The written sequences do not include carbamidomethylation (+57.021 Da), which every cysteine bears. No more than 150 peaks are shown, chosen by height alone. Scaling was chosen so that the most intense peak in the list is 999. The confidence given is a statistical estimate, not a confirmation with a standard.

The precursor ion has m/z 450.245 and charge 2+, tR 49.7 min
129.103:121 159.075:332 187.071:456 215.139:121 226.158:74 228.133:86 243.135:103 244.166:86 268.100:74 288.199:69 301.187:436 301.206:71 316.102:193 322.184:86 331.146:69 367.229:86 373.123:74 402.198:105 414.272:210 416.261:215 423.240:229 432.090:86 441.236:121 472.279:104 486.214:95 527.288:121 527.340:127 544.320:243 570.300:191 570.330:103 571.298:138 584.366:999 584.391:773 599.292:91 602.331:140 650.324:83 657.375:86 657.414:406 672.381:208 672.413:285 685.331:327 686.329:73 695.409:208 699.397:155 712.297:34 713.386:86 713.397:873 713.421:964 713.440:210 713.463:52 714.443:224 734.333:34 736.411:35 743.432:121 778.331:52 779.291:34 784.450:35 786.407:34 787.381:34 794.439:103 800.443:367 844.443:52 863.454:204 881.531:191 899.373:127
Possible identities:
#1 DAEGLLGPK 99%
Modifications: none
Explained intensity: 34%
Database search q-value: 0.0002
Protein match: Rab-protein 8 (D915_004592, A0A2H1CH07)
Neutral mass: 898.475 Da
Order not fixed by the main ion series: G4-L5, P8-K9
Marked peaks: y(1)-H2O = 129.103, a(2) = 159.075, b(2) = 187.071, y(2) = 244.166, y(3) = 301.187, y(4) = 414.272, parent-H2O++ = 441.236, b(5) = 486.214, y(6) = 584.366, b(6) = 599.292, y(7)-H2O = 695.409, y(7) = 713.421, y(8) = 784.450

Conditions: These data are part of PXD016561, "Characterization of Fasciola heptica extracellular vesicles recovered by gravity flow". Species: Fasciola hepatica. Conditions of this sample: material: extracellular vesicles from excretory-secretory products; time: adult stage, 5 h culture; extract: gravity flow dialysis isolation. The protease here was trypsin.